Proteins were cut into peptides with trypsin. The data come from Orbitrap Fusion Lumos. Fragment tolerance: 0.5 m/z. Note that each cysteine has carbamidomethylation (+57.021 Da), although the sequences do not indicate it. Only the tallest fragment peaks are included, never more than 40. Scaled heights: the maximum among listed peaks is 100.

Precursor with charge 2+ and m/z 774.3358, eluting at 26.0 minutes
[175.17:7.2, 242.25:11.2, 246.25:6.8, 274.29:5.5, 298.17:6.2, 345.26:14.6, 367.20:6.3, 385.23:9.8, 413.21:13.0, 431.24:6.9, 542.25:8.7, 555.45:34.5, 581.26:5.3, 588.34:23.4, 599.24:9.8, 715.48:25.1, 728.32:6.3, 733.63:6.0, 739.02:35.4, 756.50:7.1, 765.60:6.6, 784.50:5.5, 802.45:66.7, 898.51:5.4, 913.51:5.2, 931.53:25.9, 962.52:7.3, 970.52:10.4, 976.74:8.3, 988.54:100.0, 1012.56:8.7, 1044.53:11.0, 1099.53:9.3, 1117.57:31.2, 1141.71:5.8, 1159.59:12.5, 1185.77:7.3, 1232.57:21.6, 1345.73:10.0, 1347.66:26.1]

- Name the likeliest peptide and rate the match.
  EADDEGESCPIAVR
Posterior probability: 0.99

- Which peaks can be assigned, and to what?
  175.17 = y1 +R; 274.29 = y2 +V; 345.26 = y3 +A; 555.45 = y5 +PI; 715.48 = y6 +C; 802.45 = y7 +S; 931.53 = y8 +E; 988.54 = y9 +G; 1117.57 = y10 +E; 1232.57 = y11 +D; 1347.66 = y12 +D; 431.24 = b4; 784.50 = y7-H2O; 913.51 = y8-H2O; 970.52 = y9-H2O; 1099.53 = y10-H2O; 298.17 = b3-H2O; 413.21 = b4-H2O; 542.25 = b5-H2O; 599.24 = b6-H2O; 728.32 = b7-H2O; 765.60 = prec-H2O 2+